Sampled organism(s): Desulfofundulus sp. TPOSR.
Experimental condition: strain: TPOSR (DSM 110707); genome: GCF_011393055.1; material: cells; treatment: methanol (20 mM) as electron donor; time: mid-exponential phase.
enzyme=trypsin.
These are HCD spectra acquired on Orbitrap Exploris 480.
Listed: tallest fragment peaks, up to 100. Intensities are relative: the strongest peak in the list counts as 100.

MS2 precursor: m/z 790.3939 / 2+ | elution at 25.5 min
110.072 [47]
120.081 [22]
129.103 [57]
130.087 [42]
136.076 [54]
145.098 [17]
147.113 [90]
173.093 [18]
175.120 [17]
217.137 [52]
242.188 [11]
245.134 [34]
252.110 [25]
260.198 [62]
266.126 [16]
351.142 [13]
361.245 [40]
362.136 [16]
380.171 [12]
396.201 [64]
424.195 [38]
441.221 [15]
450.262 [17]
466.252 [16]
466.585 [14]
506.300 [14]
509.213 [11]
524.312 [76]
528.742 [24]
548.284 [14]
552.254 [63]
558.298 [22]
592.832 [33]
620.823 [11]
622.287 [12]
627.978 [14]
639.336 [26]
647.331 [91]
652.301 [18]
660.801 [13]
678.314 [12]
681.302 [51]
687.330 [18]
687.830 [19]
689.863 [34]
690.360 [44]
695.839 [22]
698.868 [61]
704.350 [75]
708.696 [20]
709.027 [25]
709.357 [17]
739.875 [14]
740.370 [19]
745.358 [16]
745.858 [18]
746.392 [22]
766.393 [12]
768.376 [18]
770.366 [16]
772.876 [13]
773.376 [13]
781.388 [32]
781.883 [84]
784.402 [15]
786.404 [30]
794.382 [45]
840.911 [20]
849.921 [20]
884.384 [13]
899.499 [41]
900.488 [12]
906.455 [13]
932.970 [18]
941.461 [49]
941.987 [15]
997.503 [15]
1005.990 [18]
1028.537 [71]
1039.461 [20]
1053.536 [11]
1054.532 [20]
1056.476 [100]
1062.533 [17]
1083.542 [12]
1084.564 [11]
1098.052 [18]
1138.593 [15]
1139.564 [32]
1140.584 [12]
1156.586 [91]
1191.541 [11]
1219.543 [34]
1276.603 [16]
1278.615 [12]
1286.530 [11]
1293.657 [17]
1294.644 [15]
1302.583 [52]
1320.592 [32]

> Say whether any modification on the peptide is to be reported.
No.

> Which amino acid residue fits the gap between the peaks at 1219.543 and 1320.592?
Gap 101.049: threonine (T), residue mass 101.048.

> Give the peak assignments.
H immonium = 110.072, F immonium = 120.081, y1-H2O = 129.103, y1-NH3 = 130.087, Y immonium = 136.076, a2 = 145.098, y1 = 147.113, b2 = 173.093, y2-H2O = 242.188, internal-NH = 252.110, y2 = 260.198, internal-HQ = 266.126, y3 = 361.245, internal-NHQ = 380.171, a4 = 396.201, b4 = 424.195, y4-H2O = 506.300, internal-NHQE = 509.213, y4 = 524.312, b9²⁺ = 528.742, b5 = 552.254, y5 = 639.336, y10²⁺ = 647.331, b11²⁺ = 660.801, b6 = 681.302, y11-NH3²⁺ = 695.839, y11²⁺ = 704.350, y12²⁺ = 739.875, y12²⁺ 13C = 740.370, a7 = 766.393, precursor-H2O²⁺ = 781.388, precursor-NH3²⁺ = 781.883, y6 = 786.404, b7 = 794.382, y7 = 899.499, b8 = 941.461, y8 = 1028.537, b9-NH3 = 1039.461, b9 = 1056.476, y9-H2O = 1138.593, y9-NH3 = 1139.564, y9 = 1156.586, a10 = 1191.541, b10 = 1219.543, y10 = 1293.657, b11-H2O = 1302.583, b11 = 1320.592

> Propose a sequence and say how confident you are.
TANHQELFDYTIK
Assignment confidence: 0.99

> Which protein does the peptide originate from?
Ferredoxin oxidoreductase (GFC01_08280, A0A6N7IS17, Desulfofundulus thermobenzoicus), residues 147 to 159; it is shared, with other genes numbering 1.

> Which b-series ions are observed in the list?
b2, b4, b5, b6, b7, b8, b9, b10 and b11.

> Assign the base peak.
m/z: 1056.476 | Ion: b9 | Description: the first 9 residues (TANHQELFD), charge 1+